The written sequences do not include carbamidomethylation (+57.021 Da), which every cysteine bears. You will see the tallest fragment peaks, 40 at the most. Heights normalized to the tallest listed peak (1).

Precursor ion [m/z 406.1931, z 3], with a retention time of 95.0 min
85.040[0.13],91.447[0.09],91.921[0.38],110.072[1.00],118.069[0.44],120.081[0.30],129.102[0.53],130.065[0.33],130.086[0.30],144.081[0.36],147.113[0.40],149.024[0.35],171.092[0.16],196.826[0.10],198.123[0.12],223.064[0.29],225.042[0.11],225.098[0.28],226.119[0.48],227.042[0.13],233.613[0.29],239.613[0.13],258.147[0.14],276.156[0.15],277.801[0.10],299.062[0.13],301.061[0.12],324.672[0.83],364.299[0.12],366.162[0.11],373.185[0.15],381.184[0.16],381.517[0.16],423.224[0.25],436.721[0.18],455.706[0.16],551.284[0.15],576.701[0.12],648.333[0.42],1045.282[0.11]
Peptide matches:
  ASWSHPQFEK	90%
Modified residues: none
Calculated mass: 1215.5673 Da
Bonds covered: 6 of 9
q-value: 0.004
Neutral mass: 1215.557 Da
Peak annotations: 110.072 Imm-H | 120.081 Imm-F | 129.102 y1-H2O | 130.086 y1-NH3 | 147.113 y1 | 258.147 y2-H2O | 276.156 y2 | 324.672 y5^2 | 373.185 internal-PQF | 423.224 y3 | 436.721 y7^2 | 551.284 y4 | 648.333 y5

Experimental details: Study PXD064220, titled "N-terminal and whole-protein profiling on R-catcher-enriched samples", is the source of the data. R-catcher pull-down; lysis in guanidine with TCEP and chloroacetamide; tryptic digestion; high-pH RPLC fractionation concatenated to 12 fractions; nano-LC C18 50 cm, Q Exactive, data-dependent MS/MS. Experimental condition: organism: Homo sapiens; material: cell line lysate, R-catcher-enriched proteins; treatment: R-catcher pull-down (N-terminal arginylation binder); extract: whole-protein tryptic digest, high-pH RPLC fractionated; fraction: high-pH fraction 10. Enzymatic digestion was performed using trypsin. Mass spectrometer: Q Exactive. Fragmentation method: HCD.